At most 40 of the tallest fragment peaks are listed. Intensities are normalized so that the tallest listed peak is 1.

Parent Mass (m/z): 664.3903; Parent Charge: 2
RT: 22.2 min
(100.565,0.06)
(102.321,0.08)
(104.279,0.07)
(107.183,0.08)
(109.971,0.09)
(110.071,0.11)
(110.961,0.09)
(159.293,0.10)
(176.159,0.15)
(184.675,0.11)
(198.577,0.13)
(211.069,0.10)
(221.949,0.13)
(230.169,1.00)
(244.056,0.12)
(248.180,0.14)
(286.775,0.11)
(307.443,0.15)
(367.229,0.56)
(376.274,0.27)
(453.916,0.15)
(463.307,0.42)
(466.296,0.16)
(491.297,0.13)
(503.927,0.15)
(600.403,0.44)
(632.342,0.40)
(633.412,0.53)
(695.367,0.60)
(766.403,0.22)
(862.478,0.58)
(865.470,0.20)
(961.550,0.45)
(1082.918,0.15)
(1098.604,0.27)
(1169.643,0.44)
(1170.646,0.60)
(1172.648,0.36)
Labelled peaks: 110.071 (immonium H), 230.169 (cleaved tag), 367.229 (b1+), 376.274 (y1+), 463.307 (y2+), 466.296 (b2+), 633.412 (y4+), 695.367 (b4+), 766.403 (b5+), 862.478 (y6+), 865.470 (b6+), 961.550 (y7+)
Sequences that fit:
1. [TMT6plex]-HVNDAVSK[TMT6plex] (99%)
Modifications: a TMT 6/10/11-plex tag on the N-terminus and a TMT 6/10/11-plex tag on K8
Theoretical neutral mass: 1326.7661 Da
Mass error: -0.1 ppm
Backbone bonds with an ion: 6 of 7
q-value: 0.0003
Protein match: Succinate-semialdehyde dehydrogenase (ALDH5A1, A0ABI7ZDB1)
Location: 383-390
Taxon: Felis catus
Measured neutral mass: 1326.766 Da
Order taken from the database: N3-D4

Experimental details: Organism: Felis catus. The sample: material: kidney cortex. Proteolytic enzyme: trypsin. Measured on Orbitrap Fusion Lumos.